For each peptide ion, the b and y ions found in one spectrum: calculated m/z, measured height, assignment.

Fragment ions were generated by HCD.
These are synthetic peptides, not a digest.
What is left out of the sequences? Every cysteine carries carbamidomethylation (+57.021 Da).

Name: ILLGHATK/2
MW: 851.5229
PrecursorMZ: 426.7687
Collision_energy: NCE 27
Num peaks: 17
147.113 26 y1
227.175 337 b2
228.632 4 y4++
248.160 21 y2
257.143 6 y5++
313.685 71 y6++
319.198 42 y3
340.259 12 b3
370.227 118 y7++
397.281 3 b4
456.257 50 y4
513.278 258 y5
534.340 6 b5
605.377 11 b6
626.362 999 y6
706.425 10 b7
739.446 318 y7

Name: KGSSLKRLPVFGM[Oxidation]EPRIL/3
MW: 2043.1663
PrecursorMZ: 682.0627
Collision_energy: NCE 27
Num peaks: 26
132.102 242 y1
186.124 141 b2
245.186 85 y2
273.156 52 b3
379.238 90 b7++
435.780 117 b8++
473.272 48 b5
484.306 67 b9++
498.340 937 y4
533.840 282 b10++
607.374 161 b11++
627.382 117 y5
635.885 107 b12++
722.411 132 y12++
773.924 493 b14++
774.418 452 y6
786.458 229 y13++
831.439 187 y7
843.000 130 y14++
870.552 80 b8
886.516 131 y15++
930.032 296 y16++
958.543 999 y17++
978.508 213 y8
1077.576 89 y9
1174.629 92 y10

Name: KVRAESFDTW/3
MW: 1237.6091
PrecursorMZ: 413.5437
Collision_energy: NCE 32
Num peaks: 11
205.097 901 y1
292.679 102 b5++
306.145 100 y2
336.195 381 b6++
384.272 82 b3
409.730 284 b7++
467.243 524 b8++
584.352 322 b5
671.383 295 b6
818.452 255 b7
933.479 999 b8

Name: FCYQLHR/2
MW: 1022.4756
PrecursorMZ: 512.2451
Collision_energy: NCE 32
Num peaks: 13
175.119 218 y1
308.106 284 b2
312.178 182 y2
358.696 31 y5++
425.262 207 y3
438.711 228 y6++
471.170 27 b3
553.320 293 y4
599.228 16 b4
712.312 12 b5
716.384 999 y5
849.371 6 b6
876.414 312 y6

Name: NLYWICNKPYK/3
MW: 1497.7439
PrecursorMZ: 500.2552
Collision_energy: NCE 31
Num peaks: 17
147.113 246 y1
228.134 244 b2
310.176 131 y2
325.187 53 y5++
391.198 119 b3
405.202 204 y6++
407.229 559 y3
461.744 347 y7++
535.324 149 y4
546.768 72 b8++
554.784 776 y8++
636.316 772 y9++
649.367 284 y5
692.858 86 y10++
809.397 999 y6
922.482 689 y7
1108.561 116 y8